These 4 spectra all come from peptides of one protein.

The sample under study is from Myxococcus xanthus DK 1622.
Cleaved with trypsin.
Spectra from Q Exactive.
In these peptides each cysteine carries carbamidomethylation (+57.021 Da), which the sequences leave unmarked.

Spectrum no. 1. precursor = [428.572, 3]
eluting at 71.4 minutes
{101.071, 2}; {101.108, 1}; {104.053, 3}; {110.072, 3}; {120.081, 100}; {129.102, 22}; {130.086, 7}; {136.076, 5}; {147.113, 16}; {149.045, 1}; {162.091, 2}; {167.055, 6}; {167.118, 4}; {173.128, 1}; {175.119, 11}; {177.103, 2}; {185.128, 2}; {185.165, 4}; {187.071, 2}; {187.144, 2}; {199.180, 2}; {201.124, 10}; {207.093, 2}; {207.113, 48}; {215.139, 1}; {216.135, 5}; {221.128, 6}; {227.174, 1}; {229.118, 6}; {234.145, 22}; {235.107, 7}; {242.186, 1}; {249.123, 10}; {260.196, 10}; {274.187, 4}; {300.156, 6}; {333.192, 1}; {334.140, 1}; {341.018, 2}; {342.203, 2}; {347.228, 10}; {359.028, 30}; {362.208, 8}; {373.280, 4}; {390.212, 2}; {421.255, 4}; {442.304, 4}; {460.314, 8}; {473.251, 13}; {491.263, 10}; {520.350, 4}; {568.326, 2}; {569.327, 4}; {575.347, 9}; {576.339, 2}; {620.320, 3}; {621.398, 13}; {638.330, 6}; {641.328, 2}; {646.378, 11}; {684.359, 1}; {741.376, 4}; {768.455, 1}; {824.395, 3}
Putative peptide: KGFGTFADLLSK (confidence 0.99)
What each peak is: y1 +K (147.113), y2 +S (234.145), y3 +L (347.228), y4 +L (460.314), y6 +AD (646.378), b3 +KGF (333.192), b4 +G (390.212), b5 +T (491.263), b6 +F (638.330), b8 +AD (824.395), y1-H2O (129.102), y1-NH3 (130.086), y2-H2O (216.135), y4-H2O (442.304), b5-H2O (473.251), b6-H2O (620.320), a1 (101.108), internal-LS-CO (173.128), internal-AD (187.071), internal-LL-CO (199.180), internal-LS (201.124), internal-TF-CO (221.128), internal-LL (227.174), internal-DL (229.118), internal-TF (249.123), internal-ADL (300.156), internal-FAD (334.140), internal-DLL (342.203), imm. F (120.081)

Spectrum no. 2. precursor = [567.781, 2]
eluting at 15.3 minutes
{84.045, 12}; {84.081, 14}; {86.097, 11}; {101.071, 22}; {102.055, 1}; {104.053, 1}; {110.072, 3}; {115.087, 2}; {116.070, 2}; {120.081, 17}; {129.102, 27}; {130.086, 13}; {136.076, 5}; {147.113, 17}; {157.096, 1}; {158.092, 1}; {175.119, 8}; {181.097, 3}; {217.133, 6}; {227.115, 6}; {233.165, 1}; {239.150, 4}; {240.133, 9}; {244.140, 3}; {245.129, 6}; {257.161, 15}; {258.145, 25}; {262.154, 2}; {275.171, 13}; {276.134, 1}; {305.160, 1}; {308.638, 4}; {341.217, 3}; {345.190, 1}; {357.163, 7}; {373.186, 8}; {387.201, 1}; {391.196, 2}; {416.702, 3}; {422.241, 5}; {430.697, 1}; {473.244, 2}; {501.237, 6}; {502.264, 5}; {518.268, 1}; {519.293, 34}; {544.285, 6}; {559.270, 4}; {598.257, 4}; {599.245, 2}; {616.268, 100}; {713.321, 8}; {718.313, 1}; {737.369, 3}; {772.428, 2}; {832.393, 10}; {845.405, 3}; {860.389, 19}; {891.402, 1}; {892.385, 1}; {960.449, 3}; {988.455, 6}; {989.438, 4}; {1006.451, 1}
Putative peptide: SRQEDPFQK (confidence 0.99)
What each peak is: y1 +K (147.113), y2 +Q (275.171), y3 +F (422.241), y4 +P (519.293), b2 +SR (244.140), b4 +QE (501.237), b5 +D (616.268), b5++ (308.638), b6 +P (713.321), b6++ (357.163), b7 +F (860.389), b7++ (430.697), b8 +Q (988.455), y1-H2O (129.102), y1-NH3 (130.086), y2-H2O (257.161), y2-NH3 (258.145), y4-NH3 (502.264), b2-NH3 (227.115), b5-H2O (598.257), b5-NH3 (599.245), a4 (473.244), a7 (832.393), a8 (960.449), p-NH3++ (559.270), internal-PF-CO (217.133), internal-PF (245.129), internal-FQ (276.134), internal-PFQ (373.186), imm. E-H2O (84.045), imm. K-NH3 (84.081), imm. Q (101.071), imm. E (102.055), imm. F (120.081)

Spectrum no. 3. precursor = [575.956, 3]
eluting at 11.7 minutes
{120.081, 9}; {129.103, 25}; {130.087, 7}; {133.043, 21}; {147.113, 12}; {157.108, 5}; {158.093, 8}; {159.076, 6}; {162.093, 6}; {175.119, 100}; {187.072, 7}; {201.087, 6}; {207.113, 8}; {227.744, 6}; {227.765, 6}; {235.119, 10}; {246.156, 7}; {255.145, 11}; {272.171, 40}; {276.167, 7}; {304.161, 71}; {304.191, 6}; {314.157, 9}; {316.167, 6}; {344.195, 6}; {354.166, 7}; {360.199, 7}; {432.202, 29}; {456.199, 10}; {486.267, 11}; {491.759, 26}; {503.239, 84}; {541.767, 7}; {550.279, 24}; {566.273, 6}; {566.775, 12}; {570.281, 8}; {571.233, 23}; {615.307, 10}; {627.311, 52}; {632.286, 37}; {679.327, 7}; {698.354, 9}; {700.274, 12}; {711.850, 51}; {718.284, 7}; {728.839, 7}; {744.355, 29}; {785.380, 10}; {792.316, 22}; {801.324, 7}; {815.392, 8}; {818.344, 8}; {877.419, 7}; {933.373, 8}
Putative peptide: RISEEEAQRPPEER (confidence 0.99)
What each peak is: y1 +R (175.119), y2 +E (304.161), y5 +PPE (627.311), y5++ (314.157), y8++ +AQR (491.759), y12++ (728.839), y13++ +I (785.380), b4 (486.267), b5 +E (615.307), b6 +E (744.355), b7 +A (815.392), b9++ +QR (550.279), b12++ +PPE (711.850), y1-H2O (157.108), y1-NH3 (158.093), b9-NH3++ (541.767), p-NH3+++ (570.281), internal-EA (201.087)

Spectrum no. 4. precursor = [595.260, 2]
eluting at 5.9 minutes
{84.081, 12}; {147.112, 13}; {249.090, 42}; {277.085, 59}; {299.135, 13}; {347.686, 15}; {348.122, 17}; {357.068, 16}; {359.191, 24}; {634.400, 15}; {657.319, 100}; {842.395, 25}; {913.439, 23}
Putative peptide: M[Oxidation]EAGQPNSPDK (confidence 0.99)
What each peak is: y1 +K (147.112), y3 +PD (359.191), y6 +PNS (657.319), y8 +GQ (842.395), y9 +A (913.439), b2 +M[Oxidation]E (277.085), b3 +A (348.122), a2 (249.090), internal-PNS (299.135), imm. K-NH3 (84.081)

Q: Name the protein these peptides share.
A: Ribosomal protein S1 family protein (MXAN_3559, Q1D6H1).

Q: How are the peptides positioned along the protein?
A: MEAGQPNSPDK (300-310), SRQEDPFQK (323-331), RISEEEAQRPPEER (407-420), KGFGTFADLLSK (534-545).

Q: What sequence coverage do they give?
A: They cover 46 of 548 residues (8%).